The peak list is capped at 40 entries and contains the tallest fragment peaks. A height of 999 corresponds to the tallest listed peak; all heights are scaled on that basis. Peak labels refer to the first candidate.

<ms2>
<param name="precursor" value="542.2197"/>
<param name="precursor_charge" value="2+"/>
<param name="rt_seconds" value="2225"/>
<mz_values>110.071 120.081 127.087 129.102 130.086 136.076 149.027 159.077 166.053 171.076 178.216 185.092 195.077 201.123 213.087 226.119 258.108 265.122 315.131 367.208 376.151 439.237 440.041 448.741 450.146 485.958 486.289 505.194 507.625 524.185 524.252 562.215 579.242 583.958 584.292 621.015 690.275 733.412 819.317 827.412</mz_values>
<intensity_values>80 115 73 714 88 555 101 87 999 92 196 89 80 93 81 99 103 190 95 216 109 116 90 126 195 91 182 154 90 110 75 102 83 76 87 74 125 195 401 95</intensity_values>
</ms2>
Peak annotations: 166.053 is y1 +M(+15.99), 265.122 is y2 +V, 579.242 is y5 +GQE, 213.087 is b2 +DP, 376.151 is b3 +Y, 505.194 is b4 +E, 562.215 is b5 +G, 690.275 is b6 +Q, 819.317 is b7 +E, 201.123 is y2-64, 195.077 is b2-18, 185.092 is a2, 258.108 is int. QE, 315.131 is int. EGQ, 136.076 is immonium Y
Putative peptide: DPYEGQEVM(+15.99)
Estimated probability: 99%
Formula: C45H66N10O19S; Precursor error: +2.0 ppm; Explained intensity: 48%; Bond coverage: 7 of 8; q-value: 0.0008; Protein match: Platelet-activating factor acetylhydrolase 2, cytoplasmic (PAFAH2, Q99487); Organism: Homo sapiens; Precursor neutral mass: 1082.425 Da

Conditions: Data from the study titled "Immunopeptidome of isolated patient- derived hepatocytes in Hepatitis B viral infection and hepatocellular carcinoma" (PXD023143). The specimen is from Homo sapiens. No protease was used to prepare these peptides. The measurements used Orbitrap Fusion Lumos as the mass spectrometer and HCD for fragmentation.